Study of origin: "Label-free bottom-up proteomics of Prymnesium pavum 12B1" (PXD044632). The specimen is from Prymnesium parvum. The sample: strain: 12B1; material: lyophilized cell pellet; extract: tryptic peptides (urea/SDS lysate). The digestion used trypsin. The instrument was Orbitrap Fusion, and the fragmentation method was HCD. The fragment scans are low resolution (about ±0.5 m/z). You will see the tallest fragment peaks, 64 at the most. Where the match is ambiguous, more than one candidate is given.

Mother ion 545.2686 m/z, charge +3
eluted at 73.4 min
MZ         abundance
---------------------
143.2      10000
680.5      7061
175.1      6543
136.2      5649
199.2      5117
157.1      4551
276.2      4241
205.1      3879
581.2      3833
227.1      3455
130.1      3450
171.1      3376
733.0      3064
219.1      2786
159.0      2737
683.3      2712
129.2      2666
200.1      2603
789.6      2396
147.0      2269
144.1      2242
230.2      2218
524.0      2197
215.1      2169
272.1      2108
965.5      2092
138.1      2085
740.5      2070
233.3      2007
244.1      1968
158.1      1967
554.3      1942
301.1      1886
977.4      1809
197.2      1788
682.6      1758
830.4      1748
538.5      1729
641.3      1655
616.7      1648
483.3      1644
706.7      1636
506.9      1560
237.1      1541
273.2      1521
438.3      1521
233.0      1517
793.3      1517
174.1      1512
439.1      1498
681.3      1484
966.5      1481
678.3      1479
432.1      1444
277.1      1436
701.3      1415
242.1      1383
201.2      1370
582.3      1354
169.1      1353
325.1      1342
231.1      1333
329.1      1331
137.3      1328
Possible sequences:
#1 AVTMEGDHLVFGTTR 99%
PTMs: none
Chemical formula: C70H112N20O23S
Monoisotopic mass: 1632.7930 Da
Mass error: -5.5 ppm
Intensity explained: 31%
Taxon: Prymnesium parvum
Residues whose order the peaks leave open: A1-V2, E5-L9, F11-T13
Assignments: 175.1 (y1+), 276.2 (y2+), 581.2 (y5+), 680.5 (y6+), 616.7 (y11++), 171.1 (b2+), 272.1 (b3+), 157.1 (y1-H2O+), 143.2 (a2+), 244.1 (a3+), 582.3 (y5+ isotope), 681.3 (y6+ isotope)